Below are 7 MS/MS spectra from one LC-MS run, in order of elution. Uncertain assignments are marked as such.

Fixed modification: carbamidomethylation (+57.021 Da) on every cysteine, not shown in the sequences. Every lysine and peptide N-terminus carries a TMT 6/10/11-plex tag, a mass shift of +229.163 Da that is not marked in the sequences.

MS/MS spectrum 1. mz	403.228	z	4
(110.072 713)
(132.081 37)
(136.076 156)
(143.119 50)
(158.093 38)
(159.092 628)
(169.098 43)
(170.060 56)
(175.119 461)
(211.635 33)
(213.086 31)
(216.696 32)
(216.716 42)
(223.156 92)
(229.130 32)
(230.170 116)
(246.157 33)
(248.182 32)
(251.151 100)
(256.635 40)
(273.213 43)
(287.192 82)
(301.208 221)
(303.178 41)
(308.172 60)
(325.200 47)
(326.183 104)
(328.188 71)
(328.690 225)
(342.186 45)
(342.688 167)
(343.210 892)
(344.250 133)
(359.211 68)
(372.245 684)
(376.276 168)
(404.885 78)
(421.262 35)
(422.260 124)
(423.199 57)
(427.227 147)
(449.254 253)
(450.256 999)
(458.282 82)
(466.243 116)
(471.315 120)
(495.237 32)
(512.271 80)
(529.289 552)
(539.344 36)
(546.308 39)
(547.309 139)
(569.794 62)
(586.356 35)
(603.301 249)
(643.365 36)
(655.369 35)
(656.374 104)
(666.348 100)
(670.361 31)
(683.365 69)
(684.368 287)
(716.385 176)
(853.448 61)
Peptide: AAVN[Deamidated]GIHLHYQR isolated at M+1 90%
Formula: C69[13C]4H114N21[15N]O19
Explained intensity: 37%
Annotation:
175.119	y1
303.178	y2
466.243	y3
603.301	y4
716.385	y5
853.448	y6
427.227	y6 2+
569.794	y9 2+
301.208	b1
372.245	b2
471.315	b3
643.365	b5
158.093	y1-NH3
273.213	a1
344.250	a2
308.172	internal-GIH
423.199	internal-N[Deamidated]GIH
110.072	H immonium
136.076	Y immonium
230.170	cleaved tag

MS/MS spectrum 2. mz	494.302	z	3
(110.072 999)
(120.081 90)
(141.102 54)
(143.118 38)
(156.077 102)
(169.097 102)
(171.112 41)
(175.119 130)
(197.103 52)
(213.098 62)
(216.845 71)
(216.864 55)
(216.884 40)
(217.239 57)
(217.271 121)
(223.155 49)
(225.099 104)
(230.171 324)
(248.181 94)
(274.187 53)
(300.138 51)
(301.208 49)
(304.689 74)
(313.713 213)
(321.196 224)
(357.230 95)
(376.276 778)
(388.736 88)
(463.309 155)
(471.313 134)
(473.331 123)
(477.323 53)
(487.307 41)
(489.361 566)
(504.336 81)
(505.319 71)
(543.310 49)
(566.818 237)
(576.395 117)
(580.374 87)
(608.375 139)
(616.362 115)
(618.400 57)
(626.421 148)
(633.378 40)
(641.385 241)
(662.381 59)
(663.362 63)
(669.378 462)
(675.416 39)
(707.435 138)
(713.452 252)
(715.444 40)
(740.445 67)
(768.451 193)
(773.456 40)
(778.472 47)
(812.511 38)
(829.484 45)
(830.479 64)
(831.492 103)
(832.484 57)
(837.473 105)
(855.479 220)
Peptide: T[Dehydrated]ADGIVSHLK 60%; TAD[Dehydrated]GIVSHLK 30%
Annotation, taking the likeliest candidate:
376.276	y1
489.361	y2
626.421	y3
313.713	y3 2+
713.452	y4
357.230	y4 2+
463.309	y6 2+
669.378	b5
768.451	b6
855.479	b7
837.473	b7-H2O
641.385	a5
143.118	internal-GI-CO
171.112	internal-GI
197.103	internal-SH-CO
225.099	internal-SH
110.072	H immonium
230.171	cleaved tag

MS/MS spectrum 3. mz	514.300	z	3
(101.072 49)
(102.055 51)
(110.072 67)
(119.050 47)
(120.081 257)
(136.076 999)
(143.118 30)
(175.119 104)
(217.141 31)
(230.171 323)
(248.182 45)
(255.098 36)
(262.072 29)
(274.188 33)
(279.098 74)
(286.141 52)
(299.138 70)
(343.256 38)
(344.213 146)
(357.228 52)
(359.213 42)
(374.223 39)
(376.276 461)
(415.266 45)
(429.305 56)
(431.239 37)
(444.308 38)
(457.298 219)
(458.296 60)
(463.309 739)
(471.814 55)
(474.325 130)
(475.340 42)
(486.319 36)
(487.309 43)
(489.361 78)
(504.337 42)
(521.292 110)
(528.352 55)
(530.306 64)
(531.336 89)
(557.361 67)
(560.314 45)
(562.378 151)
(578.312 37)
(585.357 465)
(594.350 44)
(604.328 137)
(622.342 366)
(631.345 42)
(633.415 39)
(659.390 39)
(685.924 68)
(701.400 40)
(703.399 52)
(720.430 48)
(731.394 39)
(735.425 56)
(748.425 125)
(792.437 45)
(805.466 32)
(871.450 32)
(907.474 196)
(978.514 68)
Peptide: GSFTIGDAVSK isolated at M+1 99%
Formula: C63[13C]8H116N14[15N]2O21
Explained intensity: 42%
Annotation:
376.276	y1
463.309	y2
562.378	y3
633.415	y4
805.466	y6
374.223	b2
521.292	b3
622.342	b4
735.425	b5
907.474	b7
978.514	b8
604.328	b4-H2O
594.350	a4
286.141	internal-IGD
120.081	F immonium
230.171	cleaved tag

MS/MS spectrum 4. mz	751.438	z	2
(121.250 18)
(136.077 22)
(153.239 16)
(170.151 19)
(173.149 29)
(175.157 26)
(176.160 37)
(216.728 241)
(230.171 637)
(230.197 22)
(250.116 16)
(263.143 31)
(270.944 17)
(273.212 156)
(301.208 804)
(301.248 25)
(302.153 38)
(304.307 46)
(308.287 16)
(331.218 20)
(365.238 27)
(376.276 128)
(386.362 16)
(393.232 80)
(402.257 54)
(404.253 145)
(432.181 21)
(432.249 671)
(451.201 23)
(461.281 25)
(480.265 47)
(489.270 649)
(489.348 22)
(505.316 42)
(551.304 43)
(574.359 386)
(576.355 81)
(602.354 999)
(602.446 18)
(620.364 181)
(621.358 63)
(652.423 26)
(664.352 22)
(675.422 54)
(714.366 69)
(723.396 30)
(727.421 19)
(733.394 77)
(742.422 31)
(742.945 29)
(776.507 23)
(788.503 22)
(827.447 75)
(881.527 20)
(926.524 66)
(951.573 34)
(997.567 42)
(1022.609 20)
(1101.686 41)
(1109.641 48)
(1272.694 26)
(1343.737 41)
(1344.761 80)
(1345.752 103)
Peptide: YSAYLVAEK 90%
Formula: C65[13C]8H114N12[15N]2O19
Explained intensity: 23%
Annotation:
376.276	y1
505.316	y2
576.355	y3
675.422	y4
788.503	y5
951.573	y6
1022.609	y7
1109.641	y8
393.232	b1
480.265	b2
551.304	b3
714.366	b4
827.447	b5
926.524	b6
997.567	b7
365.238	a1
742.422	precursor-H2O 2+
136.077	Y immonium
230.171	cleaved tag

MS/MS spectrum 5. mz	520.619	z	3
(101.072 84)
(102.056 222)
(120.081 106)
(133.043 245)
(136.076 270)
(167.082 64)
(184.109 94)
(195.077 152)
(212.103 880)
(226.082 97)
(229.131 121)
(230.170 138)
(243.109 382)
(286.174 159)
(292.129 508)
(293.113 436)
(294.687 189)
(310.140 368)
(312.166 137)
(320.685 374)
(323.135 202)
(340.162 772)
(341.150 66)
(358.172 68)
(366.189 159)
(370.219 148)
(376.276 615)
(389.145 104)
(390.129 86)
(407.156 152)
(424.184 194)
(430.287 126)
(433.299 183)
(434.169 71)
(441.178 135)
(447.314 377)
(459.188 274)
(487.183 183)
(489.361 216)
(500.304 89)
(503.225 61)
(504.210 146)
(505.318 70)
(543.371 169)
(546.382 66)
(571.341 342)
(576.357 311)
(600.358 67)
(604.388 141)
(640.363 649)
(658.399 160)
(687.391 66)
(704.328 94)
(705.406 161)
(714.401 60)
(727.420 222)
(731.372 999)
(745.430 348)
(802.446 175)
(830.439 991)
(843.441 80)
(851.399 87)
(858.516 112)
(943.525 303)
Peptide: VSPPEDEEAK isolated at M+1 70%; DETEFYLGK 5%
Annotation, taking the likeliest candidate:
376.276	y1
447.314	y2
576.357	y3
705.406	y4
430.287	y2-NH3
687.391	y4-H2O
102.056	E immonium
230.170	cleaved tag

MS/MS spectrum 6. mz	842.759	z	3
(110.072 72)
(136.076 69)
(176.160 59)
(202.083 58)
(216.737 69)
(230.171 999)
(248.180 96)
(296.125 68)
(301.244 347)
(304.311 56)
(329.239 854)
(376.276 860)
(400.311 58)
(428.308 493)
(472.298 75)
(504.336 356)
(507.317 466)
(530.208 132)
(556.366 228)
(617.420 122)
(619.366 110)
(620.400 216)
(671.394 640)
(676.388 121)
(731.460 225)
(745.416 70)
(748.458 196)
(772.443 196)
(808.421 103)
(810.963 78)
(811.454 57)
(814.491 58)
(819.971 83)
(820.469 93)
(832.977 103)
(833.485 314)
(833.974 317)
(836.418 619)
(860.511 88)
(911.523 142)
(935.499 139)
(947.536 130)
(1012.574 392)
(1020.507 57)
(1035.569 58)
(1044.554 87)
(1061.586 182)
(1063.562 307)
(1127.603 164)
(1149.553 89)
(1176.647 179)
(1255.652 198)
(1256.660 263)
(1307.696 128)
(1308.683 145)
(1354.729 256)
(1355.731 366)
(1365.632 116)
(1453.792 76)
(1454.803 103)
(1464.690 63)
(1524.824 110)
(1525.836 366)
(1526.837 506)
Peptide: ELFGCPSETDVNSENLQK isolated at M+1 99%
Formula: C102[13C]8H175N25[15N]2O38S
Explained intensity: 33%
Annotation:
376.276	y1
504.336	y2
617.420	y3
731.460	y4
860.511	y5
947.536	y6
1061.586	y7
472.298	b2
619.366	b3
676.388	b4
836.418	b5
1020.507	b7
1149.553	b8
1365.632	b10
1464.690	b11
1044.554	y7-NH3
808.421	a5
530.208	internal-PSETD
230.171	cleaved tag

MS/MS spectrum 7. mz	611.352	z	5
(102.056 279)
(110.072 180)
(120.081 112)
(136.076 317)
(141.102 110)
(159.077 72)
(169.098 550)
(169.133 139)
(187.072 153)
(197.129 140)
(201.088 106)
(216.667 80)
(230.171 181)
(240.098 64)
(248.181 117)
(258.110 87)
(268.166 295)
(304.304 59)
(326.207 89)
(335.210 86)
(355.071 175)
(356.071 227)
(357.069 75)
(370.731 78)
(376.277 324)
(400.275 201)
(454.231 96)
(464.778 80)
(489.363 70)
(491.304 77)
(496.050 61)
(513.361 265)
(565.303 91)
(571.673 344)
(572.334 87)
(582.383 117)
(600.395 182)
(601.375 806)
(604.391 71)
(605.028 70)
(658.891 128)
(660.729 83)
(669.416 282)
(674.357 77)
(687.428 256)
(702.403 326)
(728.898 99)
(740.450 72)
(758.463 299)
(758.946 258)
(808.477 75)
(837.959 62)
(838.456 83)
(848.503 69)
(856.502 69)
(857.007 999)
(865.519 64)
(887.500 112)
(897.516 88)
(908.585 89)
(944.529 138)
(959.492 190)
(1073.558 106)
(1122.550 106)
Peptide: GLLSSAEGEPAVPVLSN[Deamidated]HRPPQPLK 99%
Formula: C131[13C]8H228N34[15N]2O40
Explained intensity: 73%
Annotation:
376.277	y1
489.363	y2
908.585	y6
601.375	y8 2+
658.891	y9 2+
702.403	y10 2+
758.946	y11 2+
808.477	y12 2+
857.007	y13 2+
571.673	y13 3+
660.729	y16 3+
400.275	b2
513.361	b3
600.395	b4
687.428	b5
758.463	b6
887.500	b7
944.529	b8
1073.558	b9
848.503	y13-NH3 2+
582.383	b4-H2O
669.416	b5-H2O
740.450	b6-H2O
141.102	internal-PA-CO
159.077	internal-SA
169.098	internal-PA
169.133	internal-VP-CO
187.072	internal-EG
197.129	internal-VP
201.088	internal-AE
240.098	internal-AEG-H2O
258.110	internal-AEG
268.166	internal-PAV
102.056	E immonium
110.072	H immonium
230.171	cleaved tag

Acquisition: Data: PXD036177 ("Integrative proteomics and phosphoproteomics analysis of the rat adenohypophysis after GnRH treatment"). The sample was sourced from Rattus norvegicus. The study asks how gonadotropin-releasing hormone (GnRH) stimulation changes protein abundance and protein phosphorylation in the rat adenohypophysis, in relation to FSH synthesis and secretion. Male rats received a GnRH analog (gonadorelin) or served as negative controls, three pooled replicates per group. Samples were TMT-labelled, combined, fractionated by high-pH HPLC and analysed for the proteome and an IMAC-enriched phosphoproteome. Sample details: material: adenohypophysis; multiplexed conditions: negative control and GnRH (gonadorelin) treated. Cleavage enzyme: trypsin. Setup: Q Exactive HF, HCD.